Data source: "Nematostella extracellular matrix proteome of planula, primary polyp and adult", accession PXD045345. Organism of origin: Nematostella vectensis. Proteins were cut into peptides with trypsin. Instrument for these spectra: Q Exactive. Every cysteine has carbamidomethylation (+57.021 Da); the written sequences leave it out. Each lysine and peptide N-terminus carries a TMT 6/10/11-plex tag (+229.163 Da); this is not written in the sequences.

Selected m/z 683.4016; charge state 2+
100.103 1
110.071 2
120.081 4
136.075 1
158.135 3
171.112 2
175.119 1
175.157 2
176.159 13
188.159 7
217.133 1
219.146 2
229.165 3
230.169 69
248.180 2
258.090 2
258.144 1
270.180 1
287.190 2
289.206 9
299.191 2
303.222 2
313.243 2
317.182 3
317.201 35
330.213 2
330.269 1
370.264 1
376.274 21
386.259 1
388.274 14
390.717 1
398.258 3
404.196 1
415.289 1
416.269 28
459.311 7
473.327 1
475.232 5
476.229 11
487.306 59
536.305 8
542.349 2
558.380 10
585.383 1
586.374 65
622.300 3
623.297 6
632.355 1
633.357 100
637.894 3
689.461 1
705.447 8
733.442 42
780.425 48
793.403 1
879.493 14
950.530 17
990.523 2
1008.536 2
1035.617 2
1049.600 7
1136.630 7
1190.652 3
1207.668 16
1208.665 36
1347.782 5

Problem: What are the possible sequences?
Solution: SVAVFPCK (0.99)

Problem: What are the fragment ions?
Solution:
  376.27 y1
  536.31 y2
  633.36 y3
  780.43 y4
  390.72 y4^2+
  879.49 y5
  950.53 y6
  1049.60 y7
  317.20 b1
  416.27 b2
  487.31 b3
  586.37 b4
  733.44 b5
  990.52 b7
  398.26 b2-H2O
  289.21 a1
  388.27 a2
  459.31 a3
  558.38 a4
  705.45 a5
  171.11 VA internal
  258.09 PC internal
  270.18 VAV internal
  120.08 F immonium
  230.17 intact tag

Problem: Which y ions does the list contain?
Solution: y1, y2, y3, y4, y5, y6 and y7.

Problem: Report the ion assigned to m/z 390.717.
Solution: You are looking at y4^2+ at m/z 390.717, which corresponds to the last 4 residues (FPCK), charge 2+.